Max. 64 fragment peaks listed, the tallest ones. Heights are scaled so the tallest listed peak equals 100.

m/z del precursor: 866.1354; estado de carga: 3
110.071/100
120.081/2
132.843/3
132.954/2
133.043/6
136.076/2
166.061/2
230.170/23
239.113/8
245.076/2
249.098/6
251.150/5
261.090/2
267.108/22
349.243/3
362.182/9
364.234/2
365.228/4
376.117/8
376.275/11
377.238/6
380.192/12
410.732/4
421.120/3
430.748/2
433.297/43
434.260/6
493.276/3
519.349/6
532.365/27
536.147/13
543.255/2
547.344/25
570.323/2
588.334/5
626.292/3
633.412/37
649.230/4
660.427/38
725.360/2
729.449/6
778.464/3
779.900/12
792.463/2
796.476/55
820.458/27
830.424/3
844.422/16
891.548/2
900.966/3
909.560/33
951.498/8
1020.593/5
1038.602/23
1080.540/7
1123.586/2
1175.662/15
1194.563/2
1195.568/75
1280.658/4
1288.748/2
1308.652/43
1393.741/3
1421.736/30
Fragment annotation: 376.28 y1 +K[+229.1629], 433.30 y2 +G, 532.37 y3 +V, 633.41 y4 +T, 796.48 y5 +Y, 909.56 y6 +I, 1038.60 y7 +E, 1175.66 y8 +H, 588.33 y8^2, 1288.75 y9 +I, 377.24 b1 +[+229.1629]-F, 434.26 b2 +G, 547.34 b3 +I, 660.43 b4 +I, 820.46 b5 +C[+57.0215], 951.50 b6 +M, 1080.54 b7 +E, 1195.57 b8 +D, 1308.65 b9 +L, 1421.74 b10 +I, 779.90 b11^2 +H, 844.42 b12^2 +E, 900.97 b13^2 +I, 778.46 y5-H2O, 891.55 y6-H2O, 1020.59 y7-H2O, 349.24 a1, 519.35 a3, 792.46 a5, 1280.66 a9, 1393.74 a10, 239.11 HE-CO internal, 245.08 ED internal, 249.10 HE-H2O internal, 251.15 IH internal, 261.09 ME internal, 267.11 HE internal, 362.18 IHE-H2O internal, 364.23 LIH internal, 376.12 MED internal, 380.19 IHE internal, 421.12 C[+57.0215]ME internal, 493.28 LIHE internal, 536.15 C[+57.0215]MED internal, 543.26 HEIY internal, 110.07 immonium H, 120.08 immonium F, 133.04 immonium C(cam), 136.08 immonium Y, 230.17 whole tag
Match: [+229.1629]-FGIIC[+57.0215]MEDLIHEIYTVGK[+229.1629] [very strong]
Modified residues: a TMT 6/10/11-plex tag on the N-terminus, carbamidomethylation on C5 and a TMT 6/10/11-plex tag on K18
Monoisotopic mass: 2595.3846 Da
Precursor mass error: -0.1 ppm
Share of listed intensity explained: 95%
Backbone bonds with an ion: 17 of 17
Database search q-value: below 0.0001
Taxon: Mus musculus
Measured neutral mass: 2595.384 Da

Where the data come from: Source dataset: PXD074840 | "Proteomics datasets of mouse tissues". The sample is from Mus musculus. Cleaved with trypsin. Tandem mass spectra were obtained on Orbitrap Exploris 240 by means of HCD fragmentation.